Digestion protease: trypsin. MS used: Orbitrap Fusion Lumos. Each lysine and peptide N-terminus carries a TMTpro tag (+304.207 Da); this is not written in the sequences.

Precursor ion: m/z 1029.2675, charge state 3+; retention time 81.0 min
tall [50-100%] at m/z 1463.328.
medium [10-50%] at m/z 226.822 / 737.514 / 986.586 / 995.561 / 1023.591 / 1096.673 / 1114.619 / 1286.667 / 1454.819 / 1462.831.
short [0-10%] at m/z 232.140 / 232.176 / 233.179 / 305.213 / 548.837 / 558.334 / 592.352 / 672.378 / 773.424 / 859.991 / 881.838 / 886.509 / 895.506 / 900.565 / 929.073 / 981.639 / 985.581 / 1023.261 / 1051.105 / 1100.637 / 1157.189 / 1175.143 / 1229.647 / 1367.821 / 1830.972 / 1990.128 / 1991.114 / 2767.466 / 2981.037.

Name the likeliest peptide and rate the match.
KLMDSIAKGDEVLTNGGLVGR (prob. 99%)

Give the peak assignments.
precursor-NH3^3 1023.591, b4 1096.673, y11 1114.619, y17^2 995.561, y13 1286.667, b10^2 986.586, b1 737.514, b8^2 900.565, precursor-H2O^3 1023.261, y9 886.509, y8 773.424, tag ion 305.213, b4^2 548.837, y15^2 895.506, b3 981.639, b5^2 592.352, y10 985.581, y14^2 859.991, b7 1367.821, b9^2 929.073, b12^2 1100.637, b11^2 1051.105, y7 672.378, y2 232.140, y6 558.334, b13^2 1157.189, y12 1229.647, y17 1990.128, y20^2 1175.143

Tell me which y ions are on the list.
y2, y6, y7, y8, y9, y10, y11, y12, y13, y14, y15, y17 and y20.

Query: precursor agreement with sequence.
theoretical_mz=1029.2668; error=+0.6 ppm.